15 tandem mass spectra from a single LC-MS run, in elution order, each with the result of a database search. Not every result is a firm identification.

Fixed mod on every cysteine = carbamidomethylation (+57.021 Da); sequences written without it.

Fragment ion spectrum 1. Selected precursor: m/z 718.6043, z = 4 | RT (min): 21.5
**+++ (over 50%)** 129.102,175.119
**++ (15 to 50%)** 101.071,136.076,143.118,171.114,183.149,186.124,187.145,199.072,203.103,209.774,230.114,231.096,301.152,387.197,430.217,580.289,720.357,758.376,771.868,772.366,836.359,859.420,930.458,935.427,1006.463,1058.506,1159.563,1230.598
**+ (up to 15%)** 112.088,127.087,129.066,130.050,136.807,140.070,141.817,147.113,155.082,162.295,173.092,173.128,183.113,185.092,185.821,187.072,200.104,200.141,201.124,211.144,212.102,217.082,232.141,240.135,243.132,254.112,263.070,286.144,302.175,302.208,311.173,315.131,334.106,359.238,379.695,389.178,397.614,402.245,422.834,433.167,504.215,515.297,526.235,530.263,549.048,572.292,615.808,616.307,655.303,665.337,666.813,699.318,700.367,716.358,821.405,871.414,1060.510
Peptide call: TEGKTDEKPIEDAQVATGAATGGEKPDR
Confidence: 90%
Elemental formula: C118H195N35O48
Monoisotopic mass: 2870.3894 Da
Bonds covered: 11 of 27
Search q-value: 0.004
From protein: HSF-type DNA-binding domain-containing protein (PHATRDRAFT_44586, B7FUK9)
Neutral mass: 2870.388 Da
Specificity: one end was not made by the enzyme
Peak assignments: 101.071 Q immonium | 112.088 R-NH3 immonium | 175.119 y1 | 200.104 internal-GAA | 203.103 a2 | 212.102 internal-ATG-H2O | 230.114 internal-ATG | 231.096 b2 | 301.152 internal-ATGA | 315.131 internal-DAQ | 379.695 y7^2+ | 387.197 y3 | 430.217 y8^2+ | 515.297 y4 | 580.289 y12^2+ | 615.808 y13^2+ | 616.307 y13^2+ 13C | 665.337 y14^2+ | 699.318 b13-NH3^2+ | 720.357 y15-H2O^2+ | 758.376 y7 | 771.868 b14^2+ | 821.405 b15^2+ | 859.420 y8 | 871.414 b8-H2O | 930.458 y9 | 1058.506 y11 | 1159.563 y12 | 1230.598 y13

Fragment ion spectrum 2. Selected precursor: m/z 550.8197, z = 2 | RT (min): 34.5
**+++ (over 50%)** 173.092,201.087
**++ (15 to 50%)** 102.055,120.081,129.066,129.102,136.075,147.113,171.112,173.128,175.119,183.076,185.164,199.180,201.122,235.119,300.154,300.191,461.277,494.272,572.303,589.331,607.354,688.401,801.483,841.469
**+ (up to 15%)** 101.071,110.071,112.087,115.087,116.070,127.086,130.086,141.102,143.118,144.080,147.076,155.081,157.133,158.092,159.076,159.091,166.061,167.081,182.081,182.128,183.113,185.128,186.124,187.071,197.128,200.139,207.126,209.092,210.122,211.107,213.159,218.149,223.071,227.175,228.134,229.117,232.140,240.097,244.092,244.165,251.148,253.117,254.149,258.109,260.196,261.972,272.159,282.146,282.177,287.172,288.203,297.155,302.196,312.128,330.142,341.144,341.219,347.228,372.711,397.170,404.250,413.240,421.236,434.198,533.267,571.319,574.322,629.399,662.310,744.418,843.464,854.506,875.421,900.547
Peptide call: (ac)-SAVIVQGGSLK
Confidence: 80%
Neutral mass: 1099.625 Da
Peak assignments: 101.071 Q immonium | 102.055 a1 | 129.102 y1-H2O | 130.086 y1-NH3 | 147.113 y1 | 173.092 a2 | 183.076 b2-H2O | 201.087 b2 | 260.196 y2 | 272.159 a3 | 282.146 b3-H2O | 300.154 b3 | 330.142 internal-QGGS | 341.219 internal-IVQ | 347.228 y3 | 404.250 y4 | 413.240 b4 | 461.277 y5 | 571.319 y6-H2O | 572.303 y6-NH3 | 589.331 y6 | 688.401 y7 | 801.483 y8 | 900.547 y9

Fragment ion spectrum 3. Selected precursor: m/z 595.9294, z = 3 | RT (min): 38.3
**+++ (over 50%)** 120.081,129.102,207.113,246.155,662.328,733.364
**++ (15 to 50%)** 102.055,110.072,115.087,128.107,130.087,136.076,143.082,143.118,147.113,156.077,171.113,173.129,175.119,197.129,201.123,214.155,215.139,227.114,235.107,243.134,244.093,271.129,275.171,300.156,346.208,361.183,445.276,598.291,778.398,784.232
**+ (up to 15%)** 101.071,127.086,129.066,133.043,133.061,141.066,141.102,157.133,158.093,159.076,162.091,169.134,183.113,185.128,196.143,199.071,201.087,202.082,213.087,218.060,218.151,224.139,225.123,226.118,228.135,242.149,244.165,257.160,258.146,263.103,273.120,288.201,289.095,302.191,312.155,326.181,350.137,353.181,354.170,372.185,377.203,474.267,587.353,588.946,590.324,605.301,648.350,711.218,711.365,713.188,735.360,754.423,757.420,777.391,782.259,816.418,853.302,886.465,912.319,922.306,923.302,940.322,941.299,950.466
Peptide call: AADNSDDAASIAGCVAGAK with a sodium ion in place of a proton (+21.982 Da); the site is not settled
Confidence: 90%
Neutral mass: 1784.766 Da
Peak assignments: 115.087 a2 | 129.102 y1-H2O | 130.087 y1-NH3 | 133.043 C(cam) immonium | 143.082 b2 | 147.113 y1 | 201.123 y2-NH3 | 218.151 y2 | 228.135 internal-VAG | 242.149 internal-IAG | 257.160 y3-H2O | 258.146 y3-NH3 | 275.171 y3 | 289.095 internal-AGC | 346.208 y4 | 445.276 y5 | 605.301 y6 | 662.328 y7 | 711.218 b7 | 733.364 y8 | 782.259 b8 | 853.302 b9 | 922.306 b10-H2O | 923.302 b10-NH3 | 940.322 b10

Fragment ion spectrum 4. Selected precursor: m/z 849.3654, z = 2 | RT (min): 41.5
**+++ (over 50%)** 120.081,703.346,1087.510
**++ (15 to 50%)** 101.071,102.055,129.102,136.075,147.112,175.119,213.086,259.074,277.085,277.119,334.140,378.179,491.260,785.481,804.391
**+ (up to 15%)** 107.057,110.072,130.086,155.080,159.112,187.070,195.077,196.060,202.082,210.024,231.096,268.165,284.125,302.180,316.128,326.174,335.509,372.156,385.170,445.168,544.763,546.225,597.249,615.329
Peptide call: EGFEM(ox)PGETPDLCAK at M+1
Confidence: 99%
Elemental formula: C71H109N17O27S2
Monoisotopic mass: 1695.7120 Da
Bonds covered: 8 of 14
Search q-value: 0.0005
From protein: Triosephosphate isomerase (PTTT1_LOCUS40567, A0A8J9T2Y1)
Neutral mass: 1696.716 Da (M+1 peak)
Peak assignments: 102.055 a1 | 120.081 F immonium | 129.102 y1-H2O | 130.086 y1-NH3 | 147.112 y1 | 155.080 internal-PG | 187.070 b2 | 213.086 internal-PD | 231.096 internal-ET | 259.074 internal-EM(ox)-H2O | 277.085 internal-EM(ox) | 277.119 internal-FE | 284.125 internal-PGE | 316.128 b3-H2O | 334.140 b3 | 378.179 y3 | 385.170 internal-PGET | 445.168 b4-H2O | 491.260 y4 | 597.249 internal-PGETPD | 703.346 y6 | 804.391 y7 | 1087.510 y10

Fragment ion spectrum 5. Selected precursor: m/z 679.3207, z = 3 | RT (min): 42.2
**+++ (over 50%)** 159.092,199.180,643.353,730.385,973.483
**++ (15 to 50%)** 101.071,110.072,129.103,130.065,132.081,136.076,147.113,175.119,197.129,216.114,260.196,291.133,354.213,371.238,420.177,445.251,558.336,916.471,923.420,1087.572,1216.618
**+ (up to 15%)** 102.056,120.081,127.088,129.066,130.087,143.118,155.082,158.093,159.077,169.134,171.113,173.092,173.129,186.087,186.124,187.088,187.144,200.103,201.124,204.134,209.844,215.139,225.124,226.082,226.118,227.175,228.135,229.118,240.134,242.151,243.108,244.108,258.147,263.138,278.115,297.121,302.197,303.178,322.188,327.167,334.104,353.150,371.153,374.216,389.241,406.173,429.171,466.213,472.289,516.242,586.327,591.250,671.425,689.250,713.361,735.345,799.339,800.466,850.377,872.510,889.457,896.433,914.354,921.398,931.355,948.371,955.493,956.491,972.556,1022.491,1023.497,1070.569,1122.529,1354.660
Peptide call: YNQNADQGGIGWSGNTPVR at M+2
Confidence: 99%
Elemental formula: C86H128N28O30
Monoisotopic mass: 2032.9351 Da
Bonds covered: 12 of 18
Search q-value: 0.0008
From protein: Uncharacterized protein (PHATRDRAFT_50256, B7GDH0)
Neutral mass: 2034.940 Da (M+2 peak)
Peak assignments: 101.071 Q immonium | 136.076 Y immonium | 158.093 y1-NH3 | 159.092 W immonium | 175.119 y1 | 186.124 y3^2+ | 228.135 y4-NH3^2+ | 243.108 internal-QGG | 278.115 b2 | 354.213 y3-NH3 | 371.238 y3 | 406.173 b3 | 429.171 internal-QNAD | 472.289 y4 | 586.327 y5 | 591.250 b5 | 643.353 y6 | 689.250 b6-NH3 | 713.361 y7-NH3 | 730.385 y7 | 916.471 y8 | 931.355 b9-NH3 | 948.371 b9 | 955.493 y9-H2O | 956.491 y9-H2O 13C | 973.483 y9

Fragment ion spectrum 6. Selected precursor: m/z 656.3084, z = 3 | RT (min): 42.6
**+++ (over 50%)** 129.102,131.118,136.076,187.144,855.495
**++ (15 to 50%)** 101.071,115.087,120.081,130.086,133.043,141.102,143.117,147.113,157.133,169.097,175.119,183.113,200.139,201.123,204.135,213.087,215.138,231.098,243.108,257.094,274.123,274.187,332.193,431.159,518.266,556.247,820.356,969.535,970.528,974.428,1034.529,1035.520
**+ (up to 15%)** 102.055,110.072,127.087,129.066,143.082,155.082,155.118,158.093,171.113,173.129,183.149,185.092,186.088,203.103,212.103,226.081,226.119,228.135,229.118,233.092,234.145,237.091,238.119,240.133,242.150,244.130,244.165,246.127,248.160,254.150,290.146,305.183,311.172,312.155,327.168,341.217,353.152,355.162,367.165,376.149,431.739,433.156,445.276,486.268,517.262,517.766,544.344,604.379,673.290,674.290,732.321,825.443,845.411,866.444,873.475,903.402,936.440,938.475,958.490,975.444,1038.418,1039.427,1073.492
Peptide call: AATELNAGTVAM(ox)YTHEDR at M+1
Confidence: 65%
Neutral mass: 1965.903 Da (M+1 peak)
Peak assignments: 102.055 E immonium | 110.072 H immonium | 115.087 a2 | 136.076 Y immonium | 143.082 b2 | 158.093 y1-NH3 | 175.119 y1 | 226.119 b3-H2O | 244.130 b3 | 290.146 y2 | 355.162 b4-H2O | 556.247 y4 | 732.321 y13-NH3^2+ | 820.356 y6 | 903.402 y16-H2O^2+ | 974.428 y8-CH4SO | 1038.418 y8 | 1039.427 y8 13C

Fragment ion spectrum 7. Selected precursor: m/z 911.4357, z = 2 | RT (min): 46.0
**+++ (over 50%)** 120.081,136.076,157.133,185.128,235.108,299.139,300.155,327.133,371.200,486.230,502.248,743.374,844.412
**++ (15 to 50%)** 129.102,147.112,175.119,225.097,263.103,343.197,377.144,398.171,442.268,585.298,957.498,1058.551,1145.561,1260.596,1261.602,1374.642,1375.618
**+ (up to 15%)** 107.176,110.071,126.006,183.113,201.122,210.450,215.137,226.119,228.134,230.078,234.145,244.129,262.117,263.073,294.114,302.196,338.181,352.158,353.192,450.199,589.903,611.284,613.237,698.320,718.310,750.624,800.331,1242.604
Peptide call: LADFNDSTLTGTVDHSK at M+1
Confidence: 98%
Elemental formula: C77H121N21O30
Monoisotopic mass: 1819.8588 Da
Bonds covered: 14 of 16
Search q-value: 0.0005
From protein: DUF547 domain-containing protein (PTTT1_LOCUS46932, A0A8J9SVM1)
Neutral mass: 1820.857 Da (M+1 peak)
Peak assignments: 110.071 H immonium | 120.081 F immonium | 129.102 y1-H2O | 147.112 y1 | 157.133 a2 | 183.113 internal-TV-H2O | 185.128 b2 | 201.122 internal-TV | 215.137 internal-TL | 225.097 internal-HS | 230.078 internal-ND | 234.145 y2 | 235.108 internal-DF-CO | 262.117 internal-FN | 263.103 internal-DF | 300.155 b3 | 352.158 internal-VDH | 353.192 y3-H2O | 371.200 y3 | 377.144 internal-DFN | 486.230 y4 | 585.298 y5 | 743.374 y7 | 844.412 y8 | 957.498 y9 | 1058.551 y10 | 1145.561 y11 | 1242.604 y12-H2O | 1260.596 y12 | 1261.602 y12 13C | 1374.642 y13

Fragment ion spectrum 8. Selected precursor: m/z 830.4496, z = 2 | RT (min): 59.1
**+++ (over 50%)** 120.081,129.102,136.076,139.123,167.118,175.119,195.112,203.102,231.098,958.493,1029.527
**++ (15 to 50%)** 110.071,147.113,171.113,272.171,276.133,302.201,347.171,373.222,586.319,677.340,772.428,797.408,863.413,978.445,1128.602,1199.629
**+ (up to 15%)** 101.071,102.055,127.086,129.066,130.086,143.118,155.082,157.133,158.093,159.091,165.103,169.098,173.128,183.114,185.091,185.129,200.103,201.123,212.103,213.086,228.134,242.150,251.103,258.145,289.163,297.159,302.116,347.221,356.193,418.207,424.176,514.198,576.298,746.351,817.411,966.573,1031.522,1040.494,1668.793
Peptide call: LAFQAVAADTAQVPTR at M+1
Confidence: 99%
Elemental formula: C73H119N21O23
Monoisotopic mass: 1657.8788 Da
Bonds covered: 8 of 15
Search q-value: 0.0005
From protein: Ornithine cyclodeaminase (PTTT1_LOCUS55049, A0A8J9TG47)
Neutral mass: 1658.885 Da (M+1 peak)
Peak assignments: 101.071 Q immonium | 120.081 F immonium | 157.133 a2 | 158.093 y1-NH3 | 167.118 b2-H2O | 175.119 y1 | 185.129 b2 | 242.150 internal-AVA | 347.171 internal-AFQ | 356.193 y3-NH3 | 373.222 y3 | 418.207 internal-AFQA | 772.428 b8 | 958.493 y9 | 1029.527 y10 | 1128.602 y11 | 1199.629 y12

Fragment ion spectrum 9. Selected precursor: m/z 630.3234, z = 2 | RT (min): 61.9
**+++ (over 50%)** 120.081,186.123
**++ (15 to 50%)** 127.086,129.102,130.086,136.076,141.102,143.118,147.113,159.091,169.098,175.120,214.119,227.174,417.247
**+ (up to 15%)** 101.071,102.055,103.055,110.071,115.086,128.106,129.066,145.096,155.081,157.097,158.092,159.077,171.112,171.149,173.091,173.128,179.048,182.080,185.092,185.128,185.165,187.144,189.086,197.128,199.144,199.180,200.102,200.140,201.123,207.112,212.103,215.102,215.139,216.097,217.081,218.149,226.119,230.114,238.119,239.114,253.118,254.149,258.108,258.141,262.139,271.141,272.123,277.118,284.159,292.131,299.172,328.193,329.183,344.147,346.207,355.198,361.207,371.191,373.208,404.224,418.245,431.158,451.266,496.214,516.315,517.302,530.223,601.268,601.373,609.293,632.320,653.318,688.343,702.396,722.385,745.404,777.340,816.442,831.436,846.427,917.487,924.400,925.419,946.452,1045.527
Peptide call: NVVDEWVAQAK at M+1
Confidence: 95%
Elemental formula: C56H87N15O18
Monoisotopic mass: 1257.6354 Da
Bonds covered: 9 of 10
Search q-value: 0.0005
From protein: Type III pantothenate kinase (PHATRDRAFT_50570, B7GEI7)
Neutral mass: 1258.632 Da (M+1 peak)
Peak assignments: 101.071 Q immonium | 102.055 E immonium | 129.102 y1-H2O | 130.086 y1-NH3 | 147.113 y1 | 159.091 W immonium | 186.123 a2 | 200.140 y2-H2O | 201.123 y2-NH3 | 214.119 b2 | 218.149 y2 | 271.141 internal-AQA | 299.172 internal-VAQ | 329.183 y3-NH3 | 344.147 internal-VDE | 346.207 y3 | 417.247 y4 | 431.158 internal-DEW | 516.315 y5 | 530.223 internal-VDEW | 702.396 y6 | 831.436 y7 | 946.452 y8 | 1045.527 y9

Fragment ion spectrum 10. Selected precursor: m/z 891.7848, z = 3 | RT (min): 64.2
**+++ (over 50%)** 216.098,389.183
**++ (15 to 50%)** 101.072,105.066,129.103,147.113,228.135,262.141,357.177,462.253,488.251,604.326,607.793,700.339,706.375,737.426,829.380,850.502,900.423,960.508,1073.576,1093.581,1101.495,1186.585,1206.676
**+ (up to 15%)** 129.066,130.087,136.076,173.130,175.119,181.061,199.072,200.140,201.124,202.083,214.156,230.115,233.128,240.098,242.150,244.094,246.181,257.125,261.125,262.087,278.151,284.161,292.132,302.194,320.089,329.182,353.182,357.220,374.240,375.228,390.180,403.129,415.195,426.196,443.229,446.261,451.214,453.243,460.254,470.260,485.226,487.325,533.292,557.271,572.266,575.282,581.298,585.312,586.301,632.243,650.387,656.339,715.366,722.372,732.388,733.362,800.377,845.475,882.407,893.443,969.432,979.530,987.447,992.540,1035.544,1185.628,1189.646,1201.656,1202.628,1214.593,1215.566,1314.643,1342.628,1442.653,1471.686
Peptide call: RQQTADEASNLQQQIDLQAASIDK at M+2
Confidence: 85%
Other possibilities: RQQTADEASNLQQ(deam)QIDLQAASIDK at M+1 (10%)
The extra dalton could be deamidation or an isotope peak.
Elemental formula: C109H183N35O43
Monoisotopic mass: 2670.3209 Da
Bonds covered: 19 of 23
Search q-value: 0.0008
From protein: PspA/IM30 family protein (PTTT1_LOCUS54955, A0A8J9U0R0)
Neutral mass: 2672.333 Da (M+2 peak)
Peak assignments for the first candidate: 101.072 Q immonium | 129.103 y1-H2O | 130.087 y1-NH3 | 147.113 y1 | 230.115 internal-AAS | 262.141 y2 | 357.177 internal-QID | 357.220 y3-H2O | 375.228 y3 | 415.195 b7^2+ | 443.229 internal-SNLQ | 462.253 y4 | 470.260 internal-QIDL | 485.226 b9-H2O^2+ | 533.292 y5 | 585.312 b5 | 604.326 y6 | 607.793 b11^2+ | 656.339 y12-H2O^2+ | 700.339 b6 | 715.366 y7-NH3 | 732.388 y7 | 829.380 b7 | 845.475 y8 | 882.407 b8-H2O | 900.423 b8 | 960.508 y9 | 969.432 b9-H2O | 987.447 b9 | 1073.576 y10 | 1101.495 b10 | 1186.585 a11 | 1201.656 y11 | 1214.593 b11 | 1314.643 a12 | 1342.628 b12

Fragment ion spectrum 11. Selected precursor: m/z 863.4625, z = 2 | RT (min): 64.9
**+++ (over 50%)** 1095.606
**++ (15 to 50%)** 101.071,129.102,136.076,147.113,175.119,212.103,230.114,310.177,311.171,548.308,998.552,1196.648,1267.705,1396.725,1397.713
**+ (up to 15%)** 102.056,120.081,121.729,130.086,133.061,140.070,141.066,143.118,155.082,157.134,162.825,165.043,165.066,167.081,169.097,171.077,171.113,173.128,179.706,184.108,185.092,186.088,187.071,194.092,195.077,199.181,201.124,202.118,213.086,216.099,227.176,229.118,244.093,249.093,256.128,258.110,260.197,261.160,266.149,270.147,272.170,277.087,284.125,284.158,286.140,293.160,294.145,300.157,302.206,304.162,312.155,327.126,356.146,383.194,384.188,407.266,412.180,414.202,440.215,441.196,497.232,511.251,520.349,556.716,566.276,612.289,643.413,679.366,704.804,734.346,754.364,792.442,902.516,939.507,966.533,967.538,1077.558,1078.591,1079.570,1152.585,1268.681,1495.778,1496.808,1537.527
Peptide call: QTVEATPPEEILIER at M+1
Confidence: 99%
Elemental formula: C75H125N19O27
Monoisotopic mass: 1723.8992 Da
Bonds covered: 9 of 14
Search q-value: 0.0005
From protein: Uncharacterized protein (PTTT1_LOCUS55131, A0A8J9XDN5)
Neutral mass: 1724.910 Da (M+1 peak)
Peak assignments: 101.071 a1 | 102.056 E immonium | 173.128 internal-TV-CO | 175.119 y1 | 199.181 internal-IL-CO | 201.124 internal-TV | 202.118 a2 | 212.103 b2-H2O | 213.086 b2-NH3 | 227.176 internal-IL | 229.118 internal-VE | 230.114 b2 | 270.147 internal-ATP | 300.157 internal-VEA | 304.162 y2 | 311.171 b3-H2O | 312.155 b3-NH3 | 356.146 internal-PEE | 440.215 b4-H2O | 441.196 b4-NH3 | 511.251 b5-H2O | 548.308 y9^2+ | 643.413 y5 | 679.366 internal-PPEEIL | 998.552 y8 | 1078.591 y9-NH3 | 1095.606 y9 | 1196.648 y10 | 1267.705 y11 | 1396.725 y12

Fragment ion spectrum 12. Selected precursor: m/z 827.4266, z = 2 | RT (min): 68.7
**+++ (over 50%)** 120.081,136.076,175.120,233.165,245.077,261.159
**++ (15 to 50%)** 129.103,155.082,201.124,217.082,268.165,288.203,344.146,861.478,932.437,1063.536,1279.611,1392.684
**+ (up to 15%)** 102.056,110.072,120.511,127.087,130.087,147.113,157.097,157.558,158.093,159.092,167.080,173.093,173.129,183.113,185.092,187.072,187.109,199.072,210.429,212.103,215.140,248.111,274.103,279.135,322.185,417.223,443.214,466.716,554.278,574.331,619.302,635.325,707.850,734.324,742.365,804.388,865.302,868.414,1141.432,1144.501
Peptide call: FILSESDTSVANTLR at M+1
Confidence: 99%
Elemental formula: C71H117N19O26
Monoisotopic mass: 1651.8417 Da
Bonds covered: 7 of 14
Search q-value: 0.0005
From protein: DNA-directed RNA polymerase RpoA/D/Rpb3-type domain-containing protein (PTTT1_LOCUS25548, A0A8J9SA78)
Neutral mass: 1652.839 Da (M+1 peak)
Peak assignments: 102.056 E immonium | 120.081 F immonium | 158.093 y1-NH3 | 173.129 internal-LS-CO | 175.120 y1 | 183.113 internal-LS-H2O | 187.109 internal-SV | 199.072 internal-SE-H2O | 201.124 internal-LS | 215.140 internal-TL | 217.082 internal-SE | 233.165 a2 | 261.159 b2 | 288.203 y2 | 574.331 y5 | 861.478 y8 | 1063.536 y10 | 1279.611 y12 | 1392.684 y13

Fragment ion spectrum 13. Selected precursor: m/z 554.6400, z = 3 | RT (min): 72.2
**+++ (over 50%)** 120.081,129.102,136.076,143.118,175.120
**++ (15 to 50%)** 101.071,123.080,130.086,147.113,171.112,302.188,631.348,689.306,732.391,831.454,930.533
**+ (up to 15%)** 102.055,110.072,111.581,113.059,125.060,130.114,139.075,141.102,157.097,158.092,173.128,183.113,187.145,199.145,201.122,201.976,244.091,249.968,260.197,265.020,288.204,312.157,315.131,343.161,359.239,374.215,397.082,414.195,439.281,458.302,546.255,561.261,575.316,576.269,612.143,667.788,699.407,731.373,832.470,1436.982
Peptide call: AVAGDAFVVVTGTVAQR at M+1
Confidence: 99%
Elemental formula: C73H121N21O23
Monoisotopic mass: 1659.8944 Da
Bonds covered: 8 of 16
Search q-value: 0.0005
From protein: Pyruvate kinase (PK2, Q2TSW9)
Neutral mass: 1660.898 Da (M+1 peak)
Peak assignments: 101.071 Q immonium | 120.081 F immonium | 143.118 a2 | 158.092 y1-NH3 | 171.112 b2 | 173.128 internal-VT-CO | 175.120 y1 | 183.113 internal-VT-H2O | 199.145 internal-VV | 201.122 internal-VT | 244.091 internal-AGD | 315.131 internal-AGDA | 343.161 internal-VAGD | 374.215 y3 | 414.195 b5 | 631.348 y6 | 731.373 b8 | 732.391 y7 | 831.454 y8 | 930.533 y9

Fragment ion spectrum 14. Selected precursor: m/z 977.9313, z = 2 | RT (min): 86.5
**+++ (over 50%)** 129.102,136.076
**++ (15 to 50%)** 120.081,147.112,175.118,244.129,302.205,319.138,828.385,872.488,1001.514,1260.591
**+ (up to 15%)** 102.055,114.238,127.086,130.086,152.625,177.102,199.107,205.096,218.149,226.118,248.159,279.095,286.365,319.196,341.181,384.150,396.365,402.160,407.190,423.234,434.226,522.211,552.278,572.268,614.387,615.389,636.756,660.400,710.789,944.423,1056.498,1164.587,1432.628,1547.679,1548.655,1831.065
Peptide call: YDKN(deam)GDGFIDFEEFTR at M+1
Confidence: 90%
Elemental formula: C88H120N20O31
Monoisotopic mass: 1952.8428 Da
Bonds covered: 9 of 15
From protein: Isocitrate dehydrogenase [NAD(+)] 1, mitochondrial (IDH1, B7G620)
Neutral mass: 1953.848 Da (M+1 peak)
Peak assignments: 102.055 E immonium | 120.081 F immonium | 136.076 Y immonium | 175.118 y1 | 279.095 b2 | 407.190 b3 | 423.234 y3 | 522.211 b4 | 552.278 y4 | 828.385 y6 | 1056.498 y8 | 1260.591 y10 | 1432.628 y12 | 1547.679 y13

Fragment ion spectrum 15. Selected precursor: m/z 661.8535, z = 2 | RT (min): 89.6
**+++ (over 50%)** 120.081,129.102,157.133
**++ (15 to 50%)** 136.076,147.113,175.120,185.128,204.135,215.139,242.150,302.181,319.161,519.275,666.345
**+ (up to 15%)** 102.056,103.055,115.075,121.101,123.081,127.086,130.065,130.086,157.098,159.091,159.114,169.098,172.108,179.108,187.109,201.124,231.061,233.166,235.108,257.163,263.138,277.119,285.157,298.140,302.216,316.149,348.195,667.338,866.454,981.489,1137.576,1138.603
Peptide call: ALGVDSLFSIDGK at M+1
Confidence: 99%
Elemental formula: C59H96N14O20
Monoisotopic mass: 1320.6925 Da
Bonds covered: 9 of 12
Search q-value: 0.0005
From protein: Protein translocase subunit SecA (secA, B7FNY2)
Neutral mass: 1321.692 Da (M+1 peak)
Peak assignments: 120.081 F immonium | 129.102 y1-H2O | 130.086 y1-NH3 | 147.113 y1 | 157.098 internal-GV | 157.133 a2 | 185.128 b2 | 187.109 y2-NH3 | 201.124 internal-SL | 204.135 y2 | 235.108 internal-FS | 242.150 b3 | 298.140 internal-DSL-H2O | 316.149 internal-DSL | 319.161 y3 | 519.275 y5 | 666.345 y6 | 866.454 y8 | 981.489 y9 | 1137.576 y11

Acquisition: Sample from Phaeodactylum tricornutum. 20 µg protein stacked in NuPAGE gel, in-gel trypsin digestion, tip-based strong cation exchange into 4 fractions, C18 desalting; nanoLC (Reprosil C18, 140 min gradient) on Q Exactive HF, data-dependent MS/MS. The sample: strain: Pt1 CCMP2561; material: cells; time: 7 days. Digestion of the proteins employed trypsin. For these measurements the instrument was Q Exactive HF and fragmentation was done by HCD.